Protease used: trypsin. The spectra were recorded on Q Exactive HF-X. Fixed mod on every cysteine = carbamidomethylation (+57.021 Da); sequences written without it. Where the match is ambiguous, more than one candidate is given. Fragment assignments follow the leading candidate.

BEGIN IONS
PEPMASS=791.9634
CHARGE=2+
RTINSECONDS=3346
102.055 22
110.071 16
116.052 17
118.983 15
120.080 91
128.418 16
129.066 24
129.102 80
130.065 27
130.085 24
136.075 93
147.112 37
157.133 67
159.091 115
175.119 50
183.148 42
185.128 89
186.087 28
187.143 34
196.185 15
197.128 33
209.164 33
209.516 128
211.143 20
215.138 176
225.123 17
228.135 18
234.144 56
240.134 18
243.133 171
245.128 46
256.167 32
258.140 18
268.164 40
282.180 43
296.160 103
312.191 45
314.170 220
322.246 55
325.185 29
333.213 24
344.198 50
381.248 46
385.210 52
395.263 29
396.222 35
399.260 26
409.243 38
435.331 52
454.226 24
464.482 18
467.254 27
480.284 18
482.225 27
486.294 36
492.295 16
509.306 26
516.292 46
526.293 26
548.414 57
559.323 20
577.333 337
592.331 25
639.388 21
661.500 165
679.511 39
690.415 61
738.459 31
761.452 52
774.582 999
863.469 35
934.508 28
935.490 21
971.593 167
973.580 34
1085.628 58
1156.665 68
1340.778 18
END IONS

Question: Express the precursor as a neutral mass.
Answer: Subtract 1.00728 from the m/z and multiply the result by 2: 1581.912 Da.

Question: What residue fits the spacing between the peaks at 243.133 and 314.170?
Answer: The distance between the peaks is 71.037, which fits the residue mass of alanine (A), 71.037.

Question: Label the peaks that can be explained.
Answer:
147.11  y1
234.14  y2
333.21  y3
480.28  y4
577.33  y5
690.42  y6
761.45  y7
971.59  y9
486.29  y9^2
1085.63  y10
1156.67  y11
1340.78  y13
243.13  b2
314.17  b3
129.10  y1-H2O
130.09  y1-NH3
559.32  y5-H2O
225.12  b2-H2O
296.16  b3-H2O
409.24  b4-H2O
102.06  a1
215.14  a2
256.17  internal-AIA
282.18  internal-PIA
325.19  internal-NPI
344.20  internal-PFV
395.26  internal-PIAL
396.22  internal-IANP
639.39  internal-PIALPF
120.08  immonium F

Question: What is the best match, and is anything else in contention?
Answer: EIAIANPIALPFVSK
Estimated probability: 0.99